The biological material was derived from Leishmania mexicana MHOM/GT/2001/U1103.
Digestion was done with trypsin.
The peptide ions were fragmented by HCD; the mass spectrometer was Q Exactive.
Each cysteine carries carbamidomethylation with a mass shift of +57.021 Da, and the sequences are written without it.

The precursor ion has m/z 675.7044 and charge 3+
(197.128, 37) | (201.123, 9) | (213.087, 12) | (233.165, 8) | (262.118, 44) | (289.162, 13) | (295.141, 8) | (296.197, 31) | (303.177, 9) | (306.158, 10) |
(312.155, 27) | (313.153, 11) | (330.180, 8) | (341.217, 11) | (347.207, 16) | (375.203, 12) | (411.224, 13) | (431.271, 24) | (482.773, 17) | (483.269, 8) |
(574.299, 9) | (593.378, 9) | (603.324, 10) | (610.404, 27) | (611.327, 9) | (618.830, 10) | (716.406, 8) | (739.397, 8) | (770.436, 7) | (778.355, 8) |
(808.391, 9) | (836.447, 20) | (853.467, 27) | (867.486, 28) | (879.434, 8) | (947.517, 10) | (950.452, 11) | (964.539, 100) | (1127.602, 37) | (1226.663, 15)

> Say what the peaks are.
- y8, 964.539
- b3, 262.118
- y9, 1127.602
- internal-PV, 197.128
- internal-PVV, 296.197
- y7, 867.486
- internal-DPV, 312.155
- y5, 610.404
- y8(2+), 482.773
- a4, 347.207
- y10, 1226.663
- internal-DPVV, 411.224
- b4, 375.203
- internal-DP, 213.087
- y8-NH3, 947.517
- y5-NH3, 593.378
- y6, 770.436

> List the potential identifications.
GGFLLDPVVYPPCPPLRK
Confidence in the match: 0.99